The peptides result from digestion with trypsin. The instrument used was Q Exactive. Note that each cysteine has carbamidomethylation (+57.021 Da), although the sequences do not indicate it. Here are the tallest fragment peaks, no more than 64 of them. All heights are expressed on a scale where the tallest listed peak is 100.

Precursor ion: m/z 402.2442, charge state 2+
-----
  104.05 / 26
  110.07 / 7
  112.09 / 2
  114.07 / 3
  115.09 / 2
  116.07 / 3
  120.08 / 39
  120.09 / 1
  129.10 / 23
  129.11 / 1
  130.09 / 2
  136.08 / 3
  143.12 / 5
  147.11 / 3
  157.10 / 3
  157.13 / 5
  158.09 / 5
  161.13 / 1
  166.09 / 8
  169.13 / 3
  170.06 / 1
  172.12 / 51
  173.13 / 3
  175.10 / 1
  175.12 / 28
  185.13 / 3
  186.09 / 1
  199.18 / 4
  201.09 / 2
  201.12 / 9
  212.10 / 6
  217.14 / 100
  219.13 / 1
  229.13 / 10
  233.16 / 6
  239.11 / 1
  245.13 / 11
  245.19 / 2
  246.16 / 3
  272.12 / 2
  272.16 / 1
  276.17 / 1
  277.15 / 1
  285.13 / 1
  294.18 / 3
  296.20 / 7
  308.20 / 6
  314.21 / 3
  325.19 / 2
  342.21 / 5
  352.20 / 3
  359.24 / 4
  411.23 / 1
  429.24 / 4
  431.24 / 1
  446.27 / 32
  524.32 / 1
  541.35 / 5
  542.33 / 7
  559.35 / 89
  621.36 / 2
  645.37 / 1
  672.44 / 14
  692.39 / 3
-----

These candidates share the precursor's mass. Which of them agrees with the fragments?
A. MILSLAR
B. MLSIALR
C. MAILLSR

Select A (MILSLAR).

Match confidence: 0.99
Marked peaks:
a2 217.14
y5 559.35
y4 446.27
y1 175.12
imm. M 104.05
y6 672.44
b2 245.13
y2-NH3 229.13
int. LS 201.12
y5-NH3 542.33
int. ILS-H2O 296.20
y5-H2O 541.35
y3-NH3 342.21
y1-NH3 158.09
int. LA-CO 157.13
y3 359.24
y4-NH3 429.24
int. LA 185.13
y2 246.16
int. LS-CO 173.13
int. ILS 314.21
imm. R-NH3 112.09
int. SLA 272.16
imm. R 129.11